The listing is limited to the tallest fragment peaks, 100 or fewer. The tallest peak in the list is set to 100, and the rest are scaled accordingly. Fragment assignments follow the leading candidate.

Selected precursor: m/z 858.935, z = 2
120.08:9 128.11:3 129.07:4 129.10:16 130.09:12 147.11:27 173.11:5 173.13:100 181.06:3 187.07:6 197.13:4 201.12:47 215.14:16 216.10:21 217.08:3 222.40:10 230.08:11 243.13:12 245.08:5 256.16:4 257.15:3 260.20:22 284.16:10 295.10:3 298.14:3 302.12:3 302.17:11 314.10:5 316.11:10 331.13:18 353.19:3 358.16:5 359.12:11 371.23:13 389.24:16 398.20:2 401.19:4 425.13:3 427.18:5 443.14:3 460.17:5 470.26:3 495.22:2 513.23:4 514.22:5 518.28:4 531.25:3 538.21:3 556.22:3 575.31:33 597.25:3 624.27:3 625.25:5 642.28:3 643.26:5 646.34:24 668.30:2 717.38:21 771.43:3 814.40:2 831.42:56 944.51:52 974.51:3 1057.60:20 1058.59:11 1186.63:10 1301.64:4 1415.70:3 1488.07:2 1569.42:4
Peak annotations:
147.11	y1
260.20	y2
389.24	y3
518.28	y4
575.31	y5
646.34	y6
717.38	y7
831.42	y8
944.51	y9
1057.60	y10
1186.63	y11
1415.70	y13
201.12	b2
302.17	b3
531.25	b5
129.10	y1-H2O
130.09	y1-NH3
371.23	y3-H2O
814.40	y8-NH3
284.16	b3-H2O
398.20	b4-H2O
513.23	b5-H2O
514.22	b5-NH3
642.28	b6-H2O
643.26	b6-NH3
173.13	a2
129.07	AG internal
187.07	GE internal
197.13	LT-H2O internal
215.14	LT internal
216.10	TN internal
217.08	DE-CO internal
230.08	ND internal
243.13	EL internal
245.08	DE internal
316.11	GEE internal
331.13	TND internal
358.16	DEL internal
359.12	NDE internal
460.17	TNDE internal
470.26	ELLN internal
Plausible peptides:
1. SLTNDELLNAAGEELK (confident)
Formula: C72H121N19O29
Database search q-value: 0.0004
Protein match: Uncharacterized protein (SMACR_05559, A0A8S8ZTV1)
Observed mass: 1715.855 Da
Cleavage: one end was not made by the enzyme

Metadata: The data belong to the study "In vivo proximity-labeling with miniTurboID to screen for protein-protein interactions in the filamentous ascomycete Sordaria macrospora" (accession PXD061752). The biological material was derived from Sordaria macrospora. The sample: material: mycelium, biotin affinity-enriched proteins; medium: Biomalt maize medium. Digestion of the proteins employed trypsin. The data come from Q Exactive HF. Fragments with a clear isotope pattern were recalculated as singly charged ions.